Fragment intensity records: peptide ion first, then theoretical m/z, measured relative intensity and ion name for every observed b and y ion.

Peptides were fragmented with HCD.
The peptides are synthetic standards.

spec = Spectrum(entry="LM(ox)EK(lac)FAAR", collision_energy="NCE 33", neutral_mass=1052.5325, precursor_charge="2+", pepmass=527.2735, mz=np.array([175.119, 246.156, 261.127, 317.193, 332.692, 390.169, 397.214, 464.262, 470.731, 590.285, 664.378, 793.420, 940.456]), ab=np.array([20, 7, 12, 13, 2, 4, 1, 34, 10, 2, 33, 100, 14]), annotation=["y1", "y2", "b2", "y3", "y5 2+", "b3", "y6 2+", "y4", "y7 2+", "b4", "y5", "y6", "y7"])

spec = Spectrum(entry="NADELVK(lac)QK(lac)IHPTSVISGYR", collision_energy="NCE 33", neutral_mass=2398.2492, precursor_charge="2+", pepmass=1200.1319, mz=np.array([175.119, 186.087, 301.114, 338.182, 395.204, 430.157, 482.236, 543.241, 558.793, 595.320, 642.309, 694.388, 715.394, 779.423, 781.420, 842.425, 879.481, 882.468, 929.015, 970.484, 979.521, 985.557, 1050.078, 1107.592, 1116.580, 1143.110, 1170.600, 1229.664, 1283.684, 1420.743, 1429.780, 1557.838, 1757.954, 1804.944, 1857.023, 1970.107]), ab=np.array([6, 9, 6, 1, 4, 21, 10, 20, 1, 7, 11, 4, 2, 5, 6, 7, 9, 4, 4, 5, 100, 3, 3, 1, 70, 1, 9, 29, 3, 7, 22, 19, 20, 1, 7, 1]), annotation=["y1", "b2", "b3", "y2", "y3", "b4", "y4", "b5", "y10 2+", "y5", "b6", "y6", "y12 2+", "y13 2+", "y7", "b7", "y14 2+", "y8", "y15 2+", "b8", "y9", "y16 2+", "y17 2+", "y18 2+", "y10", "y19 2+", "b9", "y11", "b10", "b11", "y12", "y13", "y14", "b15", "y15", "y16"])

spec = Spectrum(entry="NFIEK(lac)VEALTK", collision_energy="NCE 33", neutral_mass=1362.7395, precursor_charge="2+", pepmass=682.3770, mz=np.array([147.113, 248.160, 262.119, 361.245, 375.203, 430.758, 432.282, 495.279, 504.245, 551.821, 561.324, 660.393, 704.361, 803.430, 860.509, 932.472, 989.551, 1003.509, 1102.635, 1249.704]), ab=np.array([11, 27, 76, 14, 44, 4, 34, 2, 4, 3, 39, 46, 2, 1, 48, 1, 100, 1, 71, 1]), annotation=["y1", "y2", "b2", "y3", "b3", "y7 2+", "y4", "y8 2+", "b4", "y9 2+", "y5", "y6", "b5", "b6", "y7", "b7", "y8", "b8", "y9", "y10"])

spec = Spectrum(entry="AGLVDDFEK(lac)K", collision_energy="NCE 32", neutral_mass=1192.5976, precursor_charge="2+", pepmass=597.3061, mz=np.array([129.066, 147.113, 242.150, 341.218, 347.229, 476.271, 476.735, 571.272, 623.340, 738.367, 853.394, 952.462, 1065.546, 1122.568]), ab=np.array([8, 10, 89, 5, 39, 10, 6, 2, 19, 39, 100, 50, 6, 3]), annotation=["b2", "y1", "b3", "b4", "y2", "y3", "y7 2+", "b6", "y4", "y5", "y6", "y7", "y8", "y9"])